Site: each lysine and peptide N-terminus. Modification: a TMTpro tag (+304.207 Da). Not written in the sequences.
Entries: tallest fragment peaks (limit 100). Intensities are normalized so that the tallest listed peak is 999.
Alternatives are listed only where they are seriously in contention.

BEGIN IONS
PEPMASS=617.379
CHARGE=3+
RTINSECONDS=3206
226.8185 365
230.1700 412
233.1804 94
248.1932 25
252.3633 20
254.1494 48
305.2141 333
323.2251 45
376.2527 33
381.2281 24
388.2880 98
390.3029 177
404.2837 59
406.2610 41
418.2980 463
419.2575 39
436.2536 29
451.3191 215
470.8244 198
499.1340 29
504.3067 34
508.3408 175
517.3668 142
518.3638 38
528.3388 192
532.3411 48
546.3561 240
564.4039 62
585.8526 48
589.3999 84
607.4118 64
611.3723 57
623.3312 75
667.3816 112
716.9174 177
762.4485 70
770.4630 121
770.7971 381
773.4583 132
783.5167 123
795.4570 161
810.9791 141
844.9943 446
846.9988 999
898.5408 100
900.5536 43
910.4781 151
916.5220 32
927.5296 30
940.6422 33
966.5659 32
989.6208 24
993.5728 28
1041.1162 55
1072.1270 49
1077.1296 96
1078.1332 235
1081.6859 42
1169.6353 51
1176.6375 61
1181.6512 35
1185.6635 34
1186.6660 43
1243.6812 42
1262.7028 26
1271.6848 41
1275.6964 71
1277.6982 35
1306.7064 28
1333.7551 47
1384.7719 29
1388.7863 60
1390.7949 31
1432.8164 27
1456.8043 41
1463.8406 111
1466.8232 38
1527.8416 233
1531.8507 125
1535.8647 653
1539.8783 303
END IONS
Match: IVYDDKGK 0.99
Molecular formula: C66[13C]21H143N13[15N]6O23 | Calculated mass: 1849.1131 Da | Bond coverage: 7 of 7 | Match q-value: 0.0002 | Protein: tRNA-specific 2-thiouridylase MnmA (mnmA, Q6MLR7) | Species: Bdellovibrio bacteriovorus
Fragment annotation:
ion	m/z
b1	418.2980
tag ion	305.2141
y1	451.3191
y3^2	470.8244
y4^2	528.3388
a1	390.3029
y7^2	716.9174
y2	508.3408
b4	795.4570
b5	910.4781
b2	517.3668
y6^2	667.3816
p-H2O^3	611.3723
y5^2	585.8526
y6	1333.7551
y3	940.6422
y7	1432.8164

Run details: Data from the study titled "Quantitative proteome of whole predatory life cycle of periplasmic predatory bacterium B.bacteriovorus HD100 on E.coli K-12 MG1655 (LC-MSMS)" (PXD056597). Source organism: Bdellovibrio bacteriovorus HD100. Sample conditions: strain: HD100 and K-12 MG1655; material: cell pellet; genotype: wild type; medium: Ca/HEPES buffer. Protein cleavage by trypsin. The mass spectrometer was Orbitrap Fusion Lumos.